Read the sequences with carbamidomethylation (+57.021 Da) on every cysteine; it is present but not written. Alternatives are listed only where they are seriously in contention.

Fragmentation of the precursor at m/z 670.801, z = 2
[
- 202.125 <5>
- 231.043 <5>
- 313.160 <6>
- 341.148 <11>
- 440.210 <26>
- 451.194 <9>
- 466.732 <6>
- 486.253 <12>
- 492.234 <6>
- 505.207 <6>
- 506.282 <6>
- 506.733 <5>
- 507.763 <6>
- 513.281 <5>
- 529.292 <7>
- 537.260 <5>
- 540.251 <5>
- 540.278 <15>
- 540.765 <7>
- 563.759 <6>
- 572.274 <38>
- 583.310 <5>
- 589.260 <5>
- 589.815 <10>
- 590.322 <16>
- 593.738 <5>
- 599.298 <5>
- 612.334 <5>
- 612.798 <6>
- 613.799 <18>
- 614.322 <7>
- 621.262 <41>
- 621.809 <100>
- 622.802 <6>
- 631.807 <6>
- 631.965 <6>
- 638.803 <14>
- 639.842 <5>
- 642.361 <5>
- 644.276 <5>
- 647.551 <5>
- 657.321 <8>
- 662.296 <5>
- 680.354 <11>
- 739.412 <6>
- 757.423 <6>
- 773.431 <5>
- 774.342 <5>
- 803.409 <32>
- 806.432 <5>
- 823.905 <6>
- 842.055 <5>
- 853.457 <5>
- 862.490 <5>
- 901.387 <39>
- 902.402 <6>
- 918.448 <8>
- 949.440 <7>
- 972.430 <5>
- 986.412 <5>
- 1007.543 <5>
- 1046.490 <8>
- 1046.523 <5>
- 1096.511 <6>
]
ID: VPENPPS[+79.9663]M[+15.9949]VFK
Est. probability: 99%
Modifications: phosphorylation on S7 and oxidation on M8; Chemical formula: C57H90N13O20PS; Theoretical neutral mass: 1339.5883 Da; Bond coverage: 4 of 10; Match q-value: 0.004; Taxon: Homo sapiens; Residues whose order the peaks leave open: P2-N4, P6-S7, M8-K11
Fragment annotation:
* 440.210 = b4
* 451.194 = y7^2+
* 537.260 = b5
* 540.278 = y4
* 572.274 = y10-H3PO4^2+
* 589.260 = y10-CH4SO^2+
* 621.262 = y10^2+
* 621.809 = parent-H3PO4^2+
* 803.409 = y7-H3PO4
* 901.387 = y7
* 949.440 = b9-H3PO4
* 1046.490 = y9-H3PO4
* 1096.511 = b10-H3PO4

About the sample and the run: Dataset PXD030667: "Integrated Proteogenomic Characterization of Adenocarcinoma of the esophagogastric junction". The sample comes from Homo sapiens. Proteolysis: trypsin. Recorded on autoflex.